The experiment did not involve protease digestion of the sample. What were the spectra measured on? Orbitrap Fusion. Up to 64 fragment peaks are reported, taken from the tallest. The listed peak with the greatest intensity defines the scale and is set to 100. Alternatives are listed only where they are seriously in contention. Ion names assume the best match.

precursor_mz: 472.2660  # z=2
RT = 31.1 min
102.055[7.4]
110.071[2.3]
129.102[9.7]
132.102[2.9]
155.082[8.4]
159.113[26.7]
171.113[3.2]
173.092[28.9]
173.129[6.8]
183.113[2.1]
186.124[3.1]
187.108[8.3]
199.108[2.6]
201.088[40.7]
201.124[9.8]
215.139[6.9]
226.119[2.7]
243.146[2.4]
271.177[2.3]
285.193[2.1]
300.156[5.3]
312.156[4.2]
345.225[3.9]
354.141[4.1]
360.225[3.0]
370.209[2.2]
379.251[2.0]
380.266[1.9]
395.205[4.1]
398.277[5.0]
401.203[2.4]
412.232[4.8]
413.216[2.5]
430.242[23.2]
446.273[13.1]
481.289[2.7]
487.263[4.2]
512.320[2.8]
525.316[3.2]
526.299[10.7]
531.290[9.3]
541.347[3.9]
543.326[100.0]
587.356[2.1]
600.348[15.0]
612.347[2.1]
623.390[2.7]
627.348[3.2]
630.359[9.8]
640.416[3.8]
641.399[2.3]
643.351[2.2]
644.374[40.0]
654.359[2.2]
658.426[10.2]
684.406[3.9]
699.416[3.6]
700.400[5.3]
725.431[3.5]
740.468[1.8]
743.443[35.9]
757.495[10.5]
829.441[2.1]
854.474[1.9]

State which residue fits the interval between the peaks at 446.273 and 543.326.
The distance between the peaks is 97.053, which fits the residue mass of proline (P), 97.053.

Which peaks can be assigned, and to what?
y1 at 132.102 | y3 at 345.225 | y4 at 446.273 | y5 at 543.326 | y6 at 644.374 | y7 at 743.443 | b2 at 201.088 | b3 at 300.156 | b4 at 401.203 | y2-NH3 at 271.177 | y5-H2O at 525.316 | y5-NH3 at 526.299 | y6-NH3 at 627.348 | y7-H2O at 725.431 | y8-H2O at 854.474 | a2 at 173.092 | internal TP-CO at 171.113 | internal VT-CO at 173.129 | internal VT-H2O at 183.113 | internal TP at 199.108 | internal VT at 201.124 | internal PTGR at 412.232 | imm. E at 102.055

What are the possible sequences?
{"AEVTPTGRL": "99%"}

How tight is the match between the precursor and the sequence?
+4.2 ppm, based on a calculated m/z of 472.2640.